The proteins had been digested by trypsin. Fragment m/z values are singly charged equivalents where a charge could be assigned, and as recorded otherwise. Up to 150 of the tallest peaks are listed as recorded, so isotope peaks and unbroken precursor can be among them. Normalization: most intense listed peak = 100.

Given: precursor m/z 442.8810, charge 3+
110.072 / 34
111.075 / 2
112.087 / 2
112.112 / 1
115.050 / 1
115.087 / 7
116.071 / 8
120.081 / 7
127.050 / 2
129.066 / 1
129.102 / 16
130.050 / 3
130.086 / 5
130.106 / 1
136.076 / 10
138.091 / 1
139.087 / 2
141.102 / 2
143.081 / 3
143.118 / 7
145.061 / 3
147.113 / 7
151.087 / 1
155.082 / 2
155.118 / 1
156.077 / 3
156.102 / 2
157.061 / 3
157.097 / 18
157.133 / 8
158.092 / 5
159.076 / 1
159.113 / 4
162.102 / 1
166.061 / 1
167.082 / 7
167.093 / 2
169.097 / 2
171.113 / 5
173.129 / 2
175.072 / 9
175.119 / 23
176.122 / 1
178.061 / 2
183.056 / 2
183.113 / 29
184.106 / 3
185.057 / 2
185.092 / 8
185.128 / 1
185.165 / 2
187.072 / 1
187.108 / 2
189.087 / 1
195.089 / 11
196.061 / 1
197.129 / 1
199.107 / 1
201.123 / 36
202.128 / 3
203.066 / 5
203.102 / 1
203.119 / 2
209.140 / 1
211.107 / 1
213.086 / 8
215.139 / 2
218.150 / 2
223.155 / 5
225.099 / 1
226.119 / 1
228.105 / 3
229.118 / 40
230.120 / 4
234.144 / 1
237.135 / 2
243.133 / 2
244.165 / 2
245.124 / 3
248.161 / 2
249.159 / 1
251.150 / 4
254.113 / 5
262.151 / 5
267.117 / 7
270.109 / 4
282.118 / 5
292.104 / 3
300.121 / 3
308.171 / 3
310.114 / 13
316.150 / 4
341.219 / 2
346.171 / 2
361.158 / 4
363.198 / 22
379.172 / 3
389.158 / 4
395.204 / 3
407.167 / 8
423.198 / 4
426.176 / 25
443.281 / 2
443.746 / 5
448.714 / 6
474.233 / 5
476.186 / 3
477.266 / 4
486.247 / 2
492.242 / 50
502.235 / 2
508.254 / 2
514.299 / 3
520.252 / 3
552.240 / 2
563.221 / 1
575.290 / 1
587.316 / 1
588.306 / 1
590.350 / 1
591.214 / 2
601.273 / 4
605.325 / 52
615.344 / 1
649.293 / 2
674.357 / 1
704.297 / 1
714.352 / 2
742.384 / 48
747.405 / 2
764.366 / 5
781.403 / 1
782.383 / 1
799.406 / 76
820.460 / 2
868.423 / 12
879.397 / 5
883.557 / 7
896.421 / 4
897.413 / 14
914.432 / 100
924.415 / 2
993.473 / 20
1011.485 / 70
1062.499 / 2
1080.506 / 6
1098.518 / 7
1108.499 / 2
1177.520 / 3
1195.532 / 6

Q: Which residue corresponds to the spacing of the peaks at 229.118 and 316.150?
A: Between the peaks lies a gap of 87.032, matching serine (S), for which the residue mass is 87.032.

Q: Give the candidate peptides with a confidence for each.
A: LDSPN[Deamidated]GHIETSR (prob. 99%)

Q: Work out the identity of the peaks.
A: 110.072: Imm-H, 111.075: Imm-H iso1, 112.087: Imm-R-NH3, 157.097: SP-CO internal, 158.092: y(1)-NH3, 167.082: SP-H2O internal, 167.093: GH-CO internal, 175.072: DS-CO internal, 175.119: y(1), 176.122: y(1) iso1, 185.057: DS-H2O internal, 185.092: SP internal, 189.087: TS internal, 195.089: GH internal, 201.123: a(2), 202.128: a(2) iso1, 203.066: DS internal, 211.107: b(2)-H2O, 213.086: PN[Deamidated] internal, 215.139: IE-CO internal, 223.155: HI-CO internal, 229.118: b(2), 230.120: b(2) iso1, 243.133: IE internal, 245.124: y(2)-NH3, 251.150: HI internal, 262.151: y(2), 270.109: PN[Deamidated]G internal, 300.121: DSP internal, 308.171: GHI internal, 310.114: N[Deamidated]GH internal, 316.150: b(3), 346.171: y(3)-NH3, 363.198: y(3), 407.167: PN[Deamidated]GH internal, 423.198: N[Deamidated]GHI internal, 448.714: y(8)-H2O 2+, 474.233: y(4)-H2O, 492.242: y(4), 520.252: PN[Deamidated]GHI internal, 587.316: y(5)-H2O, 605.325: y(5), 649.293: PN[Deamidated]GHIE internal, 704.297: b(7)-H2O, 742.384: y(6), 781.403: y(7)-H2O, 782.383: y(7)-NH3, 799.406: y(7), 896.421: y(8)-H2O, 897.413: y(8)-NH3, 914.432: y(8), 993.473: y(9)-H2O, 1011.485: y(9), 1080.506: y(10)-H2O, 1098.518: y(10), 1195.532: y(11)-H2O